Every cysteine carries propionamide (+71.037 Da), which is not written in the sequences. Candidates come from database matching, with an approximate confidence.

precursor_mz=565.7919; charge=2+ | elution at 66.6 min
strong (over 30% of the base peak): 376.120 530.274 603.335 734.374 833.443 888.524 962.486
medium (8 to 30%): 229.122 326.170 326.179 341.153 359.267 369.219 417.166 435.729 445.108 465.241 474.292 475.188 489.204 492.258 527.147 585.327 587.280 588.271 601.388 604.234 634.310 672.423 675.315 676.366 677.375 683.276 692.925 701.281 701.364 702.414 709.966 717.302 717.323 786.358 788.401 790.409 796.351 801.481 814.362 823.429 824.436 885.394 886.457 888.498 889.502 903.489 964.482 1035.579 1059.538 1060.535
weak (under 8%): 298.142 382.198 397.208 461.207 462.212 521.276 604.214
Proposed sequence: APEVMEDLVK, 0.99
Calculated mass: 1129.5689 Da; Precursor mass error: +0.3 ppm; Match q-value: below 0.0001; Source protein: Visinin-like protein 1 (VSNL1, P62760); Location: 9-18; Organism: Homo sapiens; Specificity: one end was not made by the enzyme
Fragment ions:
298.14	b3
326.17	int PEV
359.27	y3
376.12	int MED
397.21	b4
474.29	y4
475.19	int VMED
489.20	int EVME
530.27	y9^2+
585.33	y5-H2O
603.34	y5
701.28	int PEVMED
734.37	y6
833.44	y7
885.39	b8
962.49	y8
1059.54	y9
1060.54	y9 isotope

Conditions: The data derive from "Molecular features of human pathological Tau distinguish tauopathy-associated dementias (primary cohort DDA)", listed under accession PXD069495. Sample from Homo sapiens. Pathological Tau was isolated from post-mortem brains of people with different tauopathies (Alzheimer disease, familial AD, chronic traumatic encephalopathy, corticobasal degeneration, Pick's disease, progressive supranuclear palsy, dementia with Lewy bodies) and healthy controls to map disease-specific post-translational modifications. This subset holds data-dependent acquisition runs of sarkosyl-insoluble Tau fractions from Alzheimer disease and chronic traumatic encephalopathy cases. Conditions of this sample: material: cerebral cortex; clinical group: chronic traumatic encephalopathy; extract: sarkosyl-insoluble fraction. The peptides come from proteins digested with trypsin. Acquisition instrument: timsTOF Pro.